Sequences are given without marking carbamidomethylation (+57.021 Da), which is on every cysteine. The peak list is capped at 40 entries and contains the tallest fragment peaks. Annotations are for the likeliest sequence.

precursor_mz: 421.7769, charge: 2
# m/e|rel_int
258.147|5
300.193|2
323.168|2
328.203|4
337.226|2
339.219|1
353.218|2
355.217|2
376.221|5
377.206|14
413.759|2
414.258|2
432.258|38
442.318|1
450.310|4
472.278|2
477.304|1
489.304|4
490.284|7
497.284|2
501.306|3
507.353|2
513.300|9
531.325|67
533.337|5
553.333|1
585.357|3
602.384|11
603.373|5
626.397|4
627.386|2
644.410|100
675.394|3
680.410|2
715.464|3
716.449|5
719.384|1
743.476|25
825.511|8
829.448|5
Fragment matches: y4 432.258, y5 +V 531.325, y6 +I 644.410, y7 +V 743.476, y3-NH3 328.203, y6-H2O 626.397, y6-NH3 627.386, int(VSA) 258.147, int(IVS) 300.193
Call: VVIVSAVR
Match confidence: very strong, 99%
Modified residues: none | Elemental formula: C38H71N11O10 | Precursor error: +0.8 ppm | Matched intensity: 68% | Bonds covered: 4 of 7 | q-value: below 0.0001 | Observed mass: 841.539 Da | Order taken from the database: S5-R8

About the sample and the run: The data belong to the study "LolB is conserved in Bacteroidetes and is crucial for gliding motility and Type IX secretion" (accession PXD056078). Source organism: Flavobacterium johnsoniae. The protease here was trypsin. Instrument used: timsTOF Pro.